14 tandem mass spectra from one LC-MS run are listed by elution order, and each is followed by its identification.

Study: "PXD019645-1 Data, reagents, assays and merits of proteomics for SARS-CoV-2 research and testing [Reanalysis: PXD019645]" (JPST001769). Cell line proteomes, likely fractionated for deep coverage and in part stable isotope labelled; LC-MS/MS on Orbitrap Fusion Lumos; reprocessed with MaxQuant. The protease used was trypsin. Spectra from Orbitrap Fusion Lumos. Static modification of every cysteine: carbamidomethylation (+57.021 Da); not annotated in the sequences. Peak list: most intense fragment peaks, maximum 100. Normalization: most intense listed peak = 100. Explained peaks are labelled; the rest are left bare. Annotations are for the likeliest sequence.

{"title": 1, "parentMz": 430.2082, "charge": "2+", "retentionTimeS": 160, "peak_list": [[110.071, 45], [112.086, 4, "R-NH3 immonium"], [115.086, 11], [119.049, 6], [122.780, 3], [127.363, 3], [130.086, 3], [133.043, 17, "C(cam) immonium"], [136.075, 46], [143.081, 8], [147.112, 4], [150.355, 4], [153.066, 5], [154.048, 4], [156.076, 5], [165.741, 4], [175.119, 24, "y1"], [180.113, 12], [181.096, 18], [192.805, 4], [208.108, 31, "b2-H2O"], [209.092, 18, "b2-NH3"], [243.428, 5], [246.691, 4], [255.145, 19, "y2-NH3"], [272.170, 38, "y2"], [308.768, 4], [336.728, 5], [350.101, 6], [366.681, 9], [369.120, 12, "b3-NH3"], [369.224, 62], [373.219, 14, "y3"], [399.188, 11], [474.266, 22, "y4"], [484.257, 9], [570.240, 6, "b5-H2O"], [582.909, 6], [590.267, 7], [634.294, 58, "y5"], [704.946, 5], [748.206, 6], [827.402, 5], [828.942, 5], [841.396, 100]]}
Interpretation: QPCTTPR
Estimated probability: 98%
Molecular formula: C34H58N12O12S
Calculated monoisotopic mass: 858.4018 Da
Intensity explained: 38%
Bonds covered: 5 of 6
Measured neutral mass: 858.402 Da

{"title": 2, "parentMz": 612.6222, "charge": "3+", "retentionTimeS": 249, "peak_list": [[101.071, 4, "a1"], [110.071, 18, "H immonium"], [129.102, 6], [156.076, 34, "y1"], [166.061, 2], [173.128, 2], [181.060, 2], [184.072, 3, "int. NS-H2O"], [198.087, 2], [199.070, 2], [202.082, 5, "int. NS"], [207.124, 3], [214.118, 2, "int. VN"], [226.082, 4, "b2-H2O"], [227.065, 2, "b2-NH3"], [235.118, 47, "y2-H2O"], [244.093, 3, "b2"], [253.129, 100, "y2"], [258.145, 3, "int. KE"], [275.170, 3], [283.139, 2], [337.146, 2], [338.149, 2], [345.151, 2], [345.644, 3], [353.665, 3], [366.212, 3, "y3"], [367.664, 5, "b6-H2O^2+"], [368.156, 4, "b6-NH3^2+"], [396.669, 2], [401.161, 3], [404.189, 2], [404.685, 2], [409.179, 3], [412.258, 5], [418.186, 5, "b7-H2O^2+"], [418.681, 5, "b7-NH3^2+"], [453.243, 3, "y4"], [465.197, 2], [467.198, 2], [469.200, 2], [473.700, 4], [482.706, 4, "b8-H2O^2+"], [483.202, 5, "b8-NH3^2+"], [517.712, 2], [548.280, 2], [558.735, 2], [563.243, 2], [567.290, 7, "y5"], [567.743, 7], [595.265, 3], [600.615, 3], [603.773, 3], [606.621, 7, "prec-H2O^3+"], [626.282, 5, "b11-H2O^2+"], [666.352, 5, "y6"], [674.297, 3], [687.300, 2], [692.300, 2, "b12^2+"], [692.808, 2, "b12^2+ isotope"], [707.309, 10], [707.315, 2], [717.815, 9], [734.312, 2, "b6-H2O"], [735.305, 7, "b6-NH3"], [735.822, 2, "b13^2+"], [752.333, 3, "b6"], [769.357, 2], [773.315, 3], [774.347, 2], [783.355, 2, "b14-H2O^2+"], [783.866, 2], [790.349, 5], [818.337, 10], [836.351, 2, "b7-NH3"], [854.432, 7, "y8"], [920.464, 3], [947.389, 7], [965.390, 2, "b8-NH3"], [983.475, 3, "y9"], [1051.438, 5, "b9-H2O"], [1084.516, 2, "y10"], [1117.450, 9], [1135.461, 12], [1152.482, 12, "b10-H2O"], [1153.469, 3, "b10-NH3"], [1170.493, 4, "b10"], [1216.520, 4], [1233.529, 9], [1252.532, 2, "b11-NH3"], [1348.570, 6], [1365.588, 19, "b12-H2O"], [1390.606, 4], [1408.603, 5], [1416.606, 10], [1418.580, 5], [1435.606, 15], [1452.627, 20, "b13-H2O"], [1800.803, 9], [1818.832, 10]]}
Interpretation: QDKENHTESTVNSLPH
Estimated probability: 99%
Molecular formula: C75H118N24O30
Calculated monoisotopic mass: 1834.8446 Da
Intensity explained: 60%
Bonds covered: 10 of 15
Measured neutral mass: 1834.845 Da

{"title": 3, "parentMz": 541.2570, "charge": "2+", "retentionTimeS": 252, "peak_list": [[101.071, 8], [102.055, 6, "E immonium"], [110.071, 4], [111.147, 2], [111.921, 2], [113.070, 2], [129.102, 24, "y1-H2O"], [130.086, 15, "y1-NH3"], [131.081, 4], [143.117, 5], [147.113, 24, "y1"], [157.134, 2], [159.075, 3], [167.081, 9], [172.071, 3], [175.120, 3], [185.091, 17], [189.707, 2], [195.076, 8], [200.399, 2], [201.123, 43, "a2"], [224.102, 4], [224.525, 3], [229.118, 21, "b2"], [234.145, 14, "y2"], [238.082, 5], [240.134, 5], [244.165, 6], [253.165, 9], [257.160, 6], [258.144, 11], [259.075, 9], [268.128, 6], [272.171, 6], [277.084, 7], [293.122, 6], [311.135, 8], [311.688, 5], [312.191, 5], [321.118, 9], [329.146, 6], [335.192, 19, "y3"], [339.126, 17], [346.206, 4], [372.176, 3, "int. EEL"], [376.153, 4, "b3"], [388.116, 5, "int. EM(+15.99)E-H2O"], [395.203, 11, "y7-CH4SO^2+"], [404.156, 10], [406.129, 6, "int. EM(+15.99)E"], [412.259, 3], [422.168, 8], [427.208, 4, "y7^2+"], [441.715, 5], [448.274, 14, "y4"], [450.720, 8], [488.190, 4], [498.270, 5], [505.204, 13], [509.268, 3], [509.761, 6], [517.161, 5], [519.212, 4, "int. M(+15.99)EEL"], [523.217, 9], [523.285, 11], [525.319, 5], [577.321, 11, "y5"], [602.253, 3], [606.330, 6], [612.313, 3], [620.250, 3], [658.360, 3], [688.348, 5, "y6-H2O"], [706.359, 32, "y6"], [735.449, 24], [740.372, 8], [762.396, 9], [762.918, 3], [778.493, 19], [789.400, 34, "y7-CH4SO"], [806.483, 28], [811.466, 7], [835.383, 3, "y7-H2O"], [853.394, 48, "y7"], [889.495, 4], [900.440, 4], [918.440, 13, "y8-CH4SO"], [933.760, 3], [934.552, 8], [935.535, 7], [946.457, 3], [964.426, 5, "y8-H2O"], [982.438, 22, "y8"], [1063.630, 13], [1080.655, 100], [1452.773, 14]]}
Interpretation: VEM(+15.99)EELTSK
Estimated probability: 99%
Molecular formula: C44H76N10O19S
Calculated monoisotopic mass: 1080.5009 Da
Intensity explained: 40%
Bonds covered: 8 of 8
Measured neutral mass: 1080.499 Da

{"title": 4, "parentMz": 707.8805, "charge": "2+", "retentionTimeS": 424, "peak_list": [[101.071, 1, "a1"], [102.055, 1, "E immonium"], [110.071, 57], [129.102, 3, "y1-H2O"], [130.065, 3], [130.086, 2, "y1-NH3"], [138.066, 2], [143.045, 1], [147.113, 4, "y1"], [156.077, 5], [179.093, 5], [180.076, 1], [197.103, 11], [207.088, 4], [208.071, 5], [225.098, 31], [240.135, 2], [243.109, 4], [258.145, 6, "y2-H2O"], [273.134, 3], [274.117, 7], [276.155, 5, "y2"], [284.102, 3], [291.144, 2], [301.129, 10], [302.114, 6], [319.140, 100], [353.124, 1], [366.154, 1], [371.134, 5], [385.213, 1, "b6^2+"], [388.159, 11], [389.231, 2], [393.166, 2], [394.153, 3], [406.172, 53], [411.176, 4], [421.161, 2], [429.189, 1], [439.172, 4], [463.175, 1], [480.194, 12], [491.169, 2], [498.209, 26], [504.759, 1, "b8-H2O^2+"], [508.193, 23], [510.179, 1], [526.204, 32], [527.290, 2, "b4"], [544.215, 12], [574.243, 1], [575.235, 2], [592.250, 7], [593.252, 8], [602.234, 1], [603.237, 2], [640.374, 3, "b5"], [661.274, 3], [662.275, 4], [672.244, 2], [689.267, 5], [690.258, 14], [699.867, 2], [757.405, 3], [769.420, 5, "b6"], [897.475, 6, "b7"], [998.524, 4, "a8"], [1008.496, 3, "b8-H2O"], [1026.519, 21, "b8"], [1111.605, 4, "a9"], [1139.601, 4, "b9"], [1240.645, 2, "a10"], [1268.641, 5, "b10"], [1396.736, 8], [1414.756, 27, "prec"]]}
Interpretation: QRLELEQEIEK
Estimated probability: 90%
Molecular formula: C60H103N17O22
Calculated monoisotopic mass: 1413.7464 Da
Intensity explained: 18%
Bonds covered: 7 of 10
Measured neutral mass: 1413.746 Da

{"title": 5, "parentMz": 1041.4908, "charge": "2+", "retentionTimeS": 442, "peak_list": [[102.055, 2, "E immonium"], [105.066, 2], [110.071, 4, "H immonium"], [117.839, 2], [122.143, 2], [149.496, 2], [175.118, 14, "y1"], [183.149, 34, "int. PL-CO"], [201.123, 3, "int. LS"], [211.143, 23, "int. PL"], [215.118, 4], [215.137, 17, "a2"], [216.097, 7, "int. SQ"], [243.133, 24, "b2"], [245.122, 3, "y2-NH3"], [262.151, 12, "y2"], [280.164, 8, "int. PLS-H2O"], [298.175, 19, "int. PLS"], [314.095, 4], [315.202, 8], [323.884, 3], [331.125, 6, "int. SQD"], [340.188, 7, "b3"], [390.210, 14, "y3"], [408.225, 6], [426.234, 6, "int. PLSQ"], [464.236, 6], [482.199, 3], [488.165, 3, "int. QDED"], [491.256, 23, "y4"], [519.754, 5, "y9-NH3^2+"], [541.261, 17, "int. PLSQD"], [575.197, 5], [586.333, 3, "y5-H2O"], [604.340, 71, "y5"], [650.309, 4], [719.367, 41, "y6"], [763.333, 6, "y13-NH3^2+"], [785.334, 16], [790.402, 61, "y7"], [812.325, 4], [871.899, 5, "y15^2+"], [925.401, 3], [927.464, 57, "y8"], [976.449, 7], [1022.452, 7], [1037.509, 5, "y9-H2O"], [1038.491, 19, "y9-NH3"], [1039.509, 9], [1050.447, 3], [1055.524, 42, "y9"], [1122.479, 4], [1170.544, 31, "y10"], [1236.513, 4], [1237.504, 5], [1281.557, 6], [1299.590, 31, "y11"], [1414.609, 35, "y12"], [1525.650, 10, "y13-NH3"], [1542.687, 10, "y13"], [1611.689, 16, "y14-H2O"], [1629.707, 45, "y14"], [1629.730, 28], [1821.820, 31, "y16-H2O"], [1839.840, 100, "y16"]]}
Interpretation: LEPLSQDEDQHADLTQSR
Estimated probability: 99%
Molecular formula: C85H136N26O35
Calculated monoisotopic mass: 2080.9661 Da
Intensity explained: 86%
Bonds covered: 16 of 17
Measured neutral mass: 2080.967 Da

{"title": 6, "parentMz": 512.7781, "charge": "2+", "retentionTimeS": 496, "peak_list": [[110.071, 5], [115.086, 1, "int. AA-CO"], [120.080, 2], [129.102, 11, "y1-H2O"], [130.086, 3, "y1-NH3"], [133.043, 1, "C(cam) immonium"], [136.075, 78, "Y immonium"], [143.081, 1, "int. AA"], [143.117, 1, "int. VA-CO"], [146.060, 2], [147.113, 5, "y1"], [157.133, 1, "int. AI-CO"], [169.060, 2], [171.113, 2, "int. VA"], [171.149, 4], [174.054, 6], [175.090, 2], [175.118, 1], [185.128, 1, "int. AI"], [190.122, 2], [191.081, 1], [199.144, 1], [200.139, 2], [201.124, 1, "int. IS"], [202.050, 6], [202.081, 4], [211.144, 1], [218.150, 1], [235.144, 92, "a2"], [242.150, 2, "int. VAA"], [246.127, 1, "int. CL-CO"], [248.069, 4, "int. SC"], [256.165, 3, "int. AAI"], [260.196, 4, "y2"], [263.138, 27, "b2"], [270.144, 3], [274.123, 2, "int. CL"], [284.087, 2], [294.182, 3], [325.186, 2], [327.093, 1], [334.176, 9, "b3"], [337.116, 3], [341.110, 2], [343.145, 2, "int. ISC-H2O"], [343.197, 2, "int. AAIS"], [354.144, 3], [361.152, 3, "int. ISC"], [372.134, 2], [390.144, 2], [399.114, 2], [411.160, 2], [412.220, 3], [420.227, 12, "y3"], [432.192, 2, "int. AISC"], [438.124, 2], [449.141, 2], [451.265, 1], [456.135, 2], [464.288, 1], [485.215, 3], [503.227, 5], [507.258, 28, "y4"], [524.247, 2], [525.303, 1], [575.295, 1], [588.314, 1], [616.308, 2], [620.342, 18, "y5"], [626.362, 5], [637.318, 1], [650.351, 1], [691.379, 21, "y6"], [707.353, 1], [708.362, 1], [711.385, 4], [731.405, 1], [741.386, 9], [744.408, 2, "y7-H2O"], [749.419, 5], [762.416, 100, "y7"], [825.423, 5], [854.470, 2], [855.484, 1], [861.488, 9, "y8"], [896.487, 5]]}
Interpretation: YVAAISCLK
Estimated probability: 99%
Molecular formula: C46H77N11O13S
Calculated monoisotopic mass: 1023.5423 Da
Intensity explained: 77%
Bonds covered: 8 of 8
Measured neutral mass: 1023.542 Da

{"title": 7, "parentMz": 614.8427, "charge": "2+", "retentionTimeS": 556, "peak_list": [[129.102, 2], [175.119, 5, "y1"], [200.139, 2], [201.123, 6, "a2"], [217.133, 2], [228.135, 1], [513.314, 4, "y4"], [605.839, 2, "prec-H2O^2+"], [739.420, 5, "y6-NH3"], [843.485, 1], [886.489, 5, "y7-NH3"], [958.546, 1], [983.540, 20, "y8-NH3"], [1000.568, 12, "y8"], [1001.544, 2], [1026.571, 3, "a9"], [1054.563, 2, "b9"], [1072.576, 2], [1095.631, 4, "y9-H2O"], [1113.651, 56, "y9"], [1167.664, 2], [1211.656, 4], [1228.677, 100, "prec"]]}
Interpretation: DLPFSRPQLR
Estimated probability: 90%
Molecular formula: C55H89N17O15
Calculated monoisotopic mass: 1227.6724 Da
Intensity explained: 92%
Bonds covered: 4 of 9
Measured neutral mass: 1227.671 Da

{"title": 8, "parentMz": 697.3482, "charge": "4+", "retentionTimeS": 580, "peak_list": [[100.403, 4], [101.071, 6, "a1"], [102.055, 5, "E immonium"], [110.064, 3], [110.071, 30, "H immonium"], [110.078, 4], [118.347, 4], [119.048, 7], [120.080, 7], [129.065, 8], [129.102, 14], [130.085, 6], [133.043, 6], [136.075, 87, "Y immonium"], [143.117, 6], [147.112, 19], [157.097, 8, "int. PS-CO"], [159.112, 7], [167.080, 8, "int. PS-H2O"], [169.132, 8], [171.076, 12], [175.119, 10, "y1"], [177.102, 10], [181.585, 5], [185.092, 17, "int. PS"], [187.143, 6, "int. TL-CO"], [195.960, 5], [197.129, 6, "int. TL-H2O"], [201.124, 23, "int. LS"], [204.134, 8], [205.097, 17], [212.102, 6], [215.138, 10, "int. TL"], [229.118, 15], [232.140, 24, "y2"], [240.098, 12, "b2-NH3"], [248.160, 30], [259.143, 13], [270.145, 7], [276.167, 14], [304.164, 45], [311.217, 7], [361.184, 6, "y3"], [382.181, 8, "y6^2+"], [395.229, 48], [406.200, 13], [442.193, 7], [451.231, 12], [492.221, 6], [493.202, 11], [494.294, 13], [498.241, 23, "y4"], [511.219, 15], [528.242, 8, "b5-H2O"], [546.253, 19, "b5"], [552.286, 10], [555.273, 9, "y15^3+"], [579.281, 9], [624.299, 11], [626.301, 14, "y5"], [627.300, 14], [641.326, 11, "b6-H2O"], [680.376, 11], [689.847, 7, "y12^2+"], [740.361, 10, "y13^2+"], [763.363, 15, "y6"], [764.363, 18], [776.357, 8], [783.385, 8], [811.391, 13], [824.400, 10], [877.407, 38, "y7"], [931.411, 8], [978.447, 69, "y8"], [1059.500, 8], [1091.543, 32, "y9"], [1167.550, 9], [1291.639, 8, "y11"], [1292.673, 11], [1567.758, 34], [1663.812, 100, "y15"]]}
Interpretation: QQSTTLSTLYPSTSSLLTNHQHEGR
Estimated probability: 99%
Molecular formula: C117H188N36O43
Calculated monoisotopic mass: 2785.3631 Da
Intensity explained: 51%
Bonds covered: 14 of 24
Measured neutral mass: 2785.364 Da

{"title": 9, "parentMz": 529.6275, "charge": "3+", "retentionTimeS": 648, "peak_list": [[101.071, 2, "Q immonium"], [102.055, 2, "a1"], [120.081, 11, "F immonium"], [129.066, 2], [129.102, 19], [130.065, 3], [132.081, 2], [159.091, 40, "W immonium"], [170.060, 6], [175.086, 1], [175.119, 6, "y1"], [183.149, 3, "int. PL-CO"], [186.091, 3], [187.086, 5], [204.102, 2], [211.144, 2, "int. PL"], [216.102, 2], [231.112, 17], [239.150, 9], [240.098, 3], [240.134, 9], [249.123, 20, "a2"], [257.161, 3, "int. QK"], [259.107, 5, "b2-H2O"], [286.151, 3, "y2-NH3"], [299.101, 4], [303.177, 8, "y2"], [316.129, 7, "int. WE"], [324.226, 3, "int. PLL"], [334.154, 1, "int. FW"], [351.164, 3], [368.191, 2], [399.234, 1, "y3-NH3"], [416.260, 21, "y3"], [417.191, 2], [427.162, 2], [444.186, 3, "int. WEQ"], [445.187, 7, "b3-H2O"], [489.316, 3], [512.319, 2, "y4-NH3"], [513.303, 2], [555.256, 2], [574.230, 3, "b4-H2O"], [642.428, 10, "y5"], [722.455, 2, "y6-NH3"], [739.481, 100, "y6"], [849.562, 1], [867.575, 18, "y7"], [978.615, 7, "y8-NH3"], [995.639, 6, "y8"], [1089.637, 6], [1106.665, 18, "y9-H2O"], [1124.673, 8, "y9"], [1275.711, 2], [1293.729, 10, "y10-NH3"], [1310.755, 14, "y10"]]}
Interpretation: EFWEQKPLLIQR
Estimated probability: 99%
Molecular formula: C75H115N19O19
Calculated monoisotopic mass: 1585.8617 Da
Intensity explained: 76%
Bonds covered: 9 of 11
Measured neutral mass: 1585.861 Da

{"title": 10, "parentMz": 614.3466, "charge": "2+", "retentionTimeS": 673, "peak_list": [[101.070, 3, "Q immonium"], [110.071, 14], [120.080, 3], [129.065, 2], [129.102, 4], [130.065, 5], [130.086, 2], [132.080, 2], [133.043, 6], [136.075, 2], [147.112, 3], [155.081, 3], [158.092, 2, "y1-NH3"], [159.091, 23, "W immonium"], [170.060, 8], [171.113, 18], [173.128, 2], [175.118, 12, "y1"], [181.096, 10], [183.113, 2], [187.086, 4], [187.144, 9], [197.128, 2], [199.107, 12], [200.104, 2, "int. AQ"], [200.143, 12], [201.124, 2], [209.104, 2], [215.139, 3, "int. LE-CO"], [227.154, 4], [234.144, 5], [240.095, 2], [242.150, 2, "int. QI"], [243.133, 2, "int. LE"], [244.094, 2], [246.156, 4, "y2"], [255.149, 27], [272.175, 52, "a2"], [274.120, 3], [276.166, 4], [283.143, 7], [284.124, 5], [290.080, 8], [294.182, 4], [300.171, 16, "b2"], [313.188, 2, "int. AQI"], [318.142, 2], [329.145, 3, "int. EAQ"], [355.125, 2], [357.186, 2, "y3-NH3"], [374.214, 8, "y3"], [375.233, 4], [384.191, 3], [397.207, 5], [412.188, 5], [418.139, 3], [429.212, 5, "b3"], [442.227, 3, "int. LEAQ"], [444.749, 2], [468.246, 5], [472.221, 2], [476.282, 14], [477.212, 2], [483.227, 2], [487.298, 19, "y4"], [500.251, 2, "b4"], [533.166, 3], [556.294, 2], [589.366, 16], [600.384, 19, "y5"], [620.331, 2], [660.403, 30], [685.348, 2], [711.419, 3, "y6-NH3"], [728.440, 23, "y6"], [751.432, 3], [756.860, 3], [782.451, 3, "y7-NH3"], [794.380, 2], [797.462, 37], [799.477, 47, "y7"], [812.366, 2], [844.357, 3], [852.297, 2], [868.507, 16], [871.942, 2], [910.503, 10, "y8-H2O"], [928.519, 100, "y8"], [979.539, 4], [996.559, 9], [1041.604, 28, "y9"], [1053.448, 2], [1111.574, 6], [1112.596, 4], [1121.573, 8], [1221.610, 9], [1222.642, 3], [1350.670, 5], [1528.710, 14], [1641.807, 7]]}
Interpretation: WLEAQIIQAR
Estimated probability: 99%
Molecular formula: C56H90N16O15
Calculated monoisotopic mass: 1226.6772 Da
Intensity explained: 47%
Bonds covered: 9 of 9
Measured neutral mass: 1226.679 Da

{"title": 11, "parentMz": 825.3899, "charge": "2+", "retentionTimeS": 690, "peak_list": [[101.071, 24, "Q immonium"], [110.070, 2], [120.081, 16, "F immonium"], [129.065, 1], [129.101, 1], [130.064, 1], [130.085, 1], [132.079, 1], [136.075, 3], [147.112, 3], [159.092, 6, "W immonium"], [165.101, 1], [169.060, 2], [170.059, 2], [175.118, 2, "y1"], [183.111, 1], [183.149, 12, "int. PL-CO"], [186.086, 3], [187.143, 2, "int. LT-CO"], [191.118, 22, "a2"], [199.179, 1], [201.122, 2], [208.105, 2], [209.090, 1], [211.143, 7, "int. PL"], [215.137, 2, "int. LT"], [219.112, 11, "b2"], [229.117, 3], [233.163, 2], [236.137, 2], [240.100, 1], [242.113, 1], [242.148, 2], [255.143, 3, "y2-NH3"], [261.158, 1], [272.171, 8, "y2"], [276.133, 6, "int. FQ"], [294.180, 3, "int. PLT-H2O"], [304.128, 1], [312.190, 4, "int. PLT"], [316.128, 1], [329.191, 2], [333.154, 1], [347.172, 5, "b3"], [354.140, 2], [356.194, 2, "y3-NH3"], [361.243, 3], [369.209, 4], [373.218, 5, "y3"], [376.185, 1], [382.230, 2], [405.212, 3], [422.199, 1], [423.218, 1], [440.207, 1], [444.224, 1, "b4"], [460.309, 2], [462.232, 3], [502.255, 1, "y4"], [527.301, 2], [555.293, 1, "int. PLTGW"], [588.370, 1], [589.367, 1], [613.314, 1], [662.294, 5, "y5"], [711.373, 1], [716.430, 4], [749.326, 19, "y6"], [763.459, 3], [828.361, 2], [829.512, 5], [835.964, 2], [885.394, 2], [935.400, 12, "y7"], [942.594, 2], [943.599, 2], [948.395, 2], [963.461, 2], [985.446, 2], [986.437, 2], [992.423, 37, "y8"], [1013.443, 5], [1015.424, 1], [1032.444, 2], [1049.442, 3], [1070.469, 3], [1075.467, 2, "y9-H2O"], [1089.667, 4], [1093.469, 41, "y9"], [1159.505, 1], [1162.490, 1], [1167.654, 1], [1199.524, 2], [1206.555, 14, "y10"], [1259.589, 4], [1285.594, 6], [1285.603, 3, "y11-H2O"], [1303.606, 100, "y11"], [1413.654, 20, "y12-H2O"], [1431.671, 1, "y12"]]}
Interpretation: AFQPLTGWSCETPR
Estimated probability: 99%
Molecular formula: C73H108N20O22S
Calculated monoisotopic mass: 1648.7668 Da
Intensity explained: 74%
Bonds covered: 12 of 13
Measured neutral mass: 1648.765 Da

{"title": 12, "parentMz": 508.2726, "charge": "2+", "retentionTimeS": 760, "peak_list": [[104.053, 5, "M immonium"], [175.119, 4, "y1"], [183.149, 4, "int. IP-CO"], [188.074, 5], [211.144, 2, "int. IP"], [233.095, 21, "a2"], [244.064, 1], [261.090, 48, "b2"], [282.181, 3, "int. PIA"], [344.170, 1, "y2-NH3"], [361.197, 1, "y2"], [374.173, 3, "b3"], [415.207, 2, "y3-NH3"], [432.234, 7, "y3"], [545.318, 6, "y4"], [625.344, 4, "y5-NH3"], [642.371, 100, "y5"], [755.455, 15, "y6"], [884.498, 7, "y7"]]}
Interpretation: MEIPIAWR
Estimated probability: 99%
Molecular formula: C47H74N12O11S
Calculated monoisotopic mass: 1014.5321 Da
Intensity explained: 97%
Bonds covered: 7 of 7
Measured neutral mass: 1014.531 Da

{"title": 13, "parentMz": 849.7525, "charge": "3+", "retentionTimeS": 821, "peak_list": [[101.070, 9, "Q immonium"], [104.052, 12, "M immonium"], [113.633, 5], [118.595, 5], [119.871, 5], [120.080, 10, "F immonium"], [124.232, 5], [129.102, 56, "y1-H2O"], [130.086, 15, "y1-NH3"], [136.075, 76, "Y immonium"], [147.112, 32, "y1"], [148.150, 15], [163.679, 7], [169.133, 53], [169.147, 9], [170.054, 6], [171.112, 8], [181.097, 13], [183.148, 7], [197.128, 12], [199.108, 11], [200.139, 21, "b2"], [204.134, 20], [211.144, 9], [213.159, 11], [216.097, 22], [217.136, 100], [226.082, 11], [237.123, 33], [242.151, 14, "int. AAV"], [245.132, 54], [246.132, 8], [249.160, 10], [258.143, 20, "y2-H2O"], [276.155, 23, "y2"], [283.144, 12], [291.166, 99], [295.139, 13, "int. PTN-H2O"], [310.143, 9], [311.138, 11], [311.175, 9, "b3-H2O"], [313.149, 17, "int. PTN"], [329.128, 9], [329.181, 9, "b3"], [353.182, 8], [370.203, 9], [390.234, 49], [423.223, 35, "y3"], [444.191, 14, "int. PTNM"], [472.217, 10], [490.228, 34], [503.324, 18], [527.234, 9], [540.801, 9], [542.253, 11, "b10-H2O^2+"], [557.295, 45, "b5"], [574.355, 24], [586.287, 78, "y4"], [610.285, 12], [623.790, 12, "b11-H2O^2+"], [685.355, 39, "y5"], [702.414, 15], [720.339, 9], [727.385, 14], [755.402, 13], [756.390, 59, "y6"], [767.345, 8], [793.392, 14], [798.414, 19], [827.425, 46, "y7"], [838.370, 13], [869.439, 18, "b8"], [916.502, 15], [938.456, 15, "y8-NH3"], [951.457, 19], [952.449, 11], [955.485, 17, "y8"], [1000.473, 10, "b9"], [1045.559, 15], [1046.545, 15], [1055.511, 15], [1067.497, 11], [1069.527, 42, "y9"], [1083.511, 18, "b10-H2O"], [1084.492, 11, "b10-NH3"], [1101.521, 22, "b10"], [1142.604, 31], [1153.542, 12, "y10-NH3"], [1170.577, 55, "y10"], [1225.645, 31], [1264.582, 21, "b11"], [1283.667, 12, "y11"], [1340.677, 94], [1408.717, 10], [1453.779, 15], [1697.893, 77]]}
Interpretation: AKELDPTNMTYITNQAAVYFEK
Estimated probability: 99%
Molecular formula: C114H175N27O37S
Calculated monoisotopic mass: 2546.2363 Da
Intensity explained: 43%
Bonds covered: 17 of 21
Measured neutral mass: 2546.236 Da

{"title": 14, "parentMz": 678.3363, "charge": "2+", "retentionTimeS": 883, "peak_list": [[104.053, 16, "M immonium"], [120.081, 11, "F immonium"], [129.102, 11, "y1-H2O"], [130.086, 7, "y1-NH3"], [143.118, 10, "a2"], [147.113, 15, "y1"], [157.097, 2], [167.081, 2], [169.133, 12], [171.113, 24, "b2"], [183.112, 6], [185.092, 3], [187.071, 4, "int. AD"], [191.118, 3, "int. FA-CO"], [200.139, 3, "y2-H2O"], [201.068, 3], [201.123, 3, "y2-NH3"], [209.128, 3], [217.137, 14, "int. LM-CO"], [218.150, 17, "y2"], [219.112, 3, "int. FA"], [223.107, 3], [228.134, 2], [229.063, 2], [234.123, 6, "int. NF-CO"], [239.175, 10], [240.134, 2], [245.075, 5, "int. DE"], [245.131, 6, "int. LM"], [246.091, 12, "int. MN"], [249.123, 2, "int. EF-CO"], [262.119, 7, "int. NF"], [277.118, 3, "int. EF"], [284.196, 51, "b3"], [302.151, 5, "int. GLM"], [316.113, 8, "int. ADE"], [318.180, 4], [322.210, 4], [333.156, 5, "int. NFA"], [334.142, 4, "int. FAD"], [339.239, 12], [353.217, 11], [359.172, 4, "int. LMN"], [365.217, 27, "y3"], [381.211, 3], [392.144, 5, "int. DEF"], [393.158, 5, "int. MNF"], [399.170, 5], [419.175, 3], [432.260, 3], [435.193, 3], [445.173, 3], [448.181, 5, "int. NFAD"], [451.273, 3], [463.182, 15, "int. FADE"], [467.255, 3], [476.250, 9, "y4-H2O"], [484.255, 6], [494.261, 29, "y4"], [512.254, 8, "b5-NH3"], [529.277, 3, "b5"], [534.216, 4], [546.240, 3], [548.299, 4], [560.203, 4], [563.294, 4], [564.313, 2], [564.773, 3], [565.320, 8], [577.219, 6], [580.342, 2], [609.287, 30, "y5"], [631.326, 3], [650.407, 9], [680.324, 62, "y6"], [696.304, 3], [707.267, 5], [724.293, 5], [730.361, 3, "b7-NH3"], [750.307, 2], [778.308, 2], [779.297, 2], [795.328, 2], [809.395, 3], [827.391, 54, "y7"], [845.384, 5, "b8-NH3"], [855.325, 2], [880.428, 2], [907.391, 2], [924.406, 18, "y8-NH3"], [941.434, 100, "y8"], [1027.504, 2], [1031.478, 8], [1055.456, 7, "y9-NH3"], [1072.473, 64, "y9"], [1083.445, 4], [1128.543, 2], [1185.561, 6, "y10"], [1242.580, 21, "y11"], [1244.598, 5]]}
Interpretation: LGLMNFADEFAK
Estimated probability: 99%
Molecular formula: C62H94N14O18S
Calculated monoisotopic mass: 1354.6591 Da
Intensity explained: 77%
Bonds covered: 11 of 11
Measured neutral mass: 1354.658 Da